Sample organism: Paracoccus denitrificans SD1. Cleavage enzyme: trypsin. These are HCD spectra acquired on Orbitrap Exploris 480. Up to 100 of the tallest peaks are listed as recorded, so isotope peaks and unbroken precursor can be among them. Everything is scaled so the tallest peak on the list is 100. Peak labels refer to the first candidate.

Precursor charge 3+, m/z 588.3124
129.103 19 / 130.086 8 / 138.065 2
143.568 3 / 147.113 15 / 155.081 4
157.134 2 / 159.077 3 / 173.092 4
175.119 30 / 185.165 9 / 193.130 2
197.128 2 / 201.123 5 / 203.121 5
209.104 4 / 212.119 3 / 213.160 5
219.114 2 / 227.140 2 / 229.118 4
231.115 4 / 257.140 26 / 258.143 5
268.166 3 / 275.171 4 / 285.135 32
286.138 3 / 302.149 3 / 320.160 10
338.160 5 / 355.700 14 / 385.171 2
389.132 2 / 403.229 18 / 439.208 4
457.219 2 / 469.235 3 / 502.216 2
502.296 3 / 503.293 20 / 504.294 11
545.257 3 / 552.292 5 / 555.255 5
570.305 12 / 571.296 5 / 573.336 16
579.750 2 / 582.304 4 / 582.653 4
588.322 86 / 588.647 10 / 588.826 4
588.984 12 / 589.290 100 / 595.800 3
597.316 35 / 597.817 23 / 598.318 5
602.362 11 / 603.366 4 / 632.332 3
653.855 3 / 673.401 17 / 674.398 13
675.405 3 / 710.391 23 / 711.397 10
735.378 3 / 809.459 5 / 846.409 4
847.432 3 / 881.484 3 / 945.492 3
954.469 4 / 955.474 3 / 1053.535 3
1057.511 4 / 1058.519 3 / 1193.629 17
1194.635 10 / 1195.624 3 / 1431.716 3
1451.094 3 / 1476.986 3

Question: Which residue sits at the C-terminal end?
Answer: It is lysine (K).

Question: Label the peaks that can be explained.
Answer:
m/z 147.113: y1 +K
m/z 275.171: y3 +GA
m/z 403.229: y4 +Q
m/z 502.296: y5 +V
m/z 573.336: y6 +A
m/z 710.391: y7 +H
m/z 355.700: y7²⁺
m/z 809.459: y8 +V
m/z 1193.629: y12
m/z 597.316: y12²⁺
m/z 653.855: y13²⁺ +L
m/z 285.135: b2 +HF
m/z 457.219: b4 +AT
m/z 570.305: b5 +L
m/z 954.469: b9
m/z 1053.535: b10 +V
m/z 595.800: b11²⁺ +H
m/z 129.103: y1-H2O
m/z 130.086: y1-NH3
m/z 201.123: y2-NH3
m/z 338.160: b3-H2O
m/z 439.208: b4-H2O
m/z 552.292: b5-H2O
m/z 257.140: a2
m/z 582.304: p-H2O³⁺
m/z 155.081: int(PG)
m/z 173.092: int(AT)
m/z 209.104: int(HA)
m/z 219.114: int(FA)
m/z 229.118: int(EV)
m/z 268.166: int(LPG)
m/z 302.149: int(FAT-H2O)
m/z 320.160: int(FAT)
m/z 385.171: int(PGTE)
m/z 258.143: a2 iso1
m/z 286.138: b2 iso1
m/z 597.817: y12²⁺ iso1
m/z 598.318: y12²⁺ iso2
m/z 711.397: y7 iso1
m/z 955.474: b9 iso1
m/z 1194.635: y12 iso1

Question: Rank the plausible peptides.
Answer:
1) HFATLPGTEVHAVQGAK - 99%
Apparently also in the isolation window: ASDDLAVGGTLR (2+), giving b2 159.077, y1 175.119, b4 389.132, b5 502.216, y5 503.293, y6 602.362, y7 673.401